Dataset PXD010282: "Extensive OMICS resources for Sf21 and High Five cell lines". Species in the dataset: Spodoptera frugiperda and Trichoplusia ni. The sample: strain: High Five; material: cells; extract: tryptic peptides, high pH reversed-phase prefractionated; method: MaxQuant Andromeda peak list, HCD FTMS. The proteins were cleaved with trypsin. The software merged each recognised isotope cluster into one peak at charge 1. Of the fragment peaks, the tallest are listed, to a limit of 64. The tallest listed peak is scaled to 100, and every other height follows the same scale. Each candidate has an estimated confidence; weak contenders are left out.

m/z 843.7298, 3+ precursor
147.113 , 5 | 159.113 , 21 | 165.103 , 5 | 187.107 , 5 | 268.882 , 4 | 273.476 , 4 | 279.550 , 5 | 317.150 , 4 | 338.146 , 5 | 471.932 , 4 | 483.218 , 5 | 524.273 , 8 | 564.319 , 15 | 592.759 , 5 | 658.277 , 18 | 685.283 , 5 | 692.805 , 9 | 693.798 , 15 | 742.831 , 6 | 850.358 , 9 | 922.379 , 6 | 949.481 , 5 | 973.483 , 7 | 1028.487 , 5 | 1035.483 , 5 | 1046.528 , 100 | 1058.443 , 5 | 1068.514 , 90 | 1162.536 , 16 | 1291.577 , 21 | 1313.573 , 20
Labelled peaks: y1 = 147.113 | y5 = 564.319 | y9 = 949.481 | y10 = 1046.528 | y18^2+ = 973.483 | b2 = 187.107 | b7 = 850.358 | b10 = 1162.536 | b11 = 1313.573 | b12^2+ = 692.805 | a2 = 159.113 | int. HEA = 338.146
Possible peptides: {"SVEMHHEALQEAVPGDNVGFNVK with a sodium ion in place of a proton (+21.982 Da); the site is not settled": "40%"}
Measured neutral mass: 2528.168 Da